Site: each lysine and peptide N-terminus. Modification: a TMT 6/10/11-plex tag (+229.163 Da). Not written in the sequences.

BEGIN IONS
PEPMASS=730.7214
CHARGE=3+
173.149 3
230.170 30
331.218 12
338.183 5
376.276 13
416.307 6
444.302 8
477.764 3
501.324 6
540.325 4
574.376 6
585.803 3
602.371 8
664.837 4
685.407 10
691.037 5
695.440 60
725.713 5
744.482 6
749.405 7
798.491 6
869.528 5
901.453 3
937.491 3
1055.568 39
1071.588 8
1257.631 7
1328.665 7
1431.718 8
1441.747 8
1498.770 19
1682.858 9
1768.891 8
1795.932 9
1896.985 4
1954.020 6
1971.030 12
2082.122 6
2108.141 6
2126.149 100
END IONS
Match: TLGTM[Oxidation]IASDTSGDYRK (firm, 99%)
Precursor mass error: +0.9 ppm
Order not fixed by the main ion series: S11-D13, Y14-R15
Ion assignments: 695.440 = y3, 1055.568 = y7, 230.170 = tag ion, 376.276 = y1, 331.218 = b1, 685.407 = b5-CH4SO, 1682.858 = y14-CH4SO, 1795.932 = y15-CH4SO, 1431.718 = b13-CH4SO, 1441.747 = y11, 444.302 = b2, 1071.588 = b9-CH4SO, 602.371 = b4, 749.405 = b5, 1257.631 = y9, 1328.665 = y10, 501.324 = b3, 798.491 = b6-CH4SO, 416.307 = a2, 574.376 = a4, 869.528 = b7-CH4SO, 664.837 = y10++, 585.803 = y8++, 477.764 = y6++, 937.491 = y6-NH3

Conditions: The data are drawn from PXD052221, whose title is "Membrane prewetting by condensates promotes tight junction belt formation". The sample was taken from Canis lupus familiaris. APEX2 biotin-phenol labelling, SP3 digestion with trypsin, TMT10plex labelling, high-pH fractionation into 6 fractions, nanoLC on Orbitrap Fusion Lumos, data-dependent acquisition. Sample conditions: strain: MDCK-II. Protease used: trypsin. The instrument in this experiment was Orbitrap Fusion Lumos.